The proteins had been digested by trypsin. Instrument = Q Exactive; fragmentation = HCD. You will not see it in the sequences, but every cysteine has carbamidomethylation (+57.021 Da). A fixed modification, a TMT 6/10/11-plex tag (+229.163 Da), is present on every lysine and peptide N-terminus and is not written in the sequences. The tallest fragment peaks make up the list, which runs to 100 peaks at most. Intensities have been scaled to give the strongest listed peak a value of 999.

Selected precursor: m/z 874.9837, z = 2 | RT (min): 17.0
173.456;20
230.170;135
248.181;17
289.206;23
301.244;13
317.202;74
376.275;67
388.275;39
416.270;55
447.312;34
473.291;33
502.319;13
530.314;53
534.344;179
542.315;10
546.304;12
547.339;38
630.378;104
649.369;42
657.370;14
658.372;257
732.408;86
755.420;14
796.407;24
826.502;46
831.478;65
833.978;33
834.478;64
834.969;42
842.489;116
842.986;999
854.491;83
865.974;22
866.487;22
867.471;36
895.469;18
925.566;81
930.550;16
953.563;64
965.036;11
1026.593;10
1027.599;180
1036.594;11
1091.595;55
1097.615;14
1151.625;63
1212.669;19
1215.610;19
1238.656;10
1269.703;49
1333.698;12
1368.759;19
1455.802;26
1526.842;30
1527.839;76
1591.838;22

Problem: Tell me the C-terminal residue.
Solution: Lysine (K)

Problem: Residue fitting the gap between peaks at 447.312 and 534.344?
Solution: A residue mass of 87.032, that of serine (S), matches the observed gap of 87.032.

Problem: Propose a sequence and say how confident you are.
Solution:
- SVGGQPVVM[Oxidation]DSAK - firm

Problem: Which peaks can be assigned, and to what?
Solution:
376.275 y1
447.312 y2
534.344 y3
649.369 y4
796.407 y5
895.469 y6
1091.595 y8
546.304 y8 2+
1333.698 y11
317.202 b1
416.270 b2
473.291 b3
530.314 b4
658.372 b5
755.420 b6
854.491 b7
953.563 b8
732.408 y5-CH4SO
831.478 y6-CH4SO
930.550 y7-CH4SO
1027.599 y8-CH4SO
1269.703 y11-CH4SO
1368.759 y12-CH4SO
1036.594 b9-CH4SO
1151.625 b10-CH4SO
1238.656 b11-CH4SO
289.206 a1
388.275 a2
502.319 a4
630.378 a5
826.502 a7
925.566 a8
842.986 precursor-CH4SO 2+
865.974 precursor-H2O 2+
230.170 intact tag

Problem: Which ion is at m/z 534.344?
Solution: Assignment for m/z 534.344: y3, i.e. the last 3 residues (SAK), charge 1+.

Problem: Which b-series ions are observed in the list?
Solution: b1, b2, b3, b4, b5, b6, b7 and b8.

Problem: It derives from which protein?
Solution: Glutamate-1-semialdehyde 2,1-aminomutase 2, chloroplastic (GSA2, Q42522), residues 75 to 87 (shared; other genes: 2).

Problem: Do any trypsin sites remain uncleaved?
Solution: None were missed.